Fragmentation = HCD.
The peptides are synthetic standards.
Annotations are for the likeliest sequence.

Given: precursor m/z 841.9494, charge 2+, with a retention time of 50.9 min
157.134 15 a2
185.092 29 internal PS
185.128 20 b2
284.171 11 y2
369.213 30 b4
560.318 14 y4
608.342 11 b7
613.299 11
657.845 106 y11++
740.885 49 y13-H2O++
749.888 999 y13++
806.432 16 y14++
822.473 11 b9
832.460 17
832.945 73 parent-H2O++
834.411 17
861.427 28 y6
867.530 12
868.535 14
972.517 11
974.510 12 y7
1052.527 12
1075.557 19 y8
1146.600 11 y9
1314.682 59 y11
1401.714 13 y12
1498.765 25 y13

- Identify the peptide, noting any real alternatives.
  ALPSPAATIWDYIHK
Match probability: 99%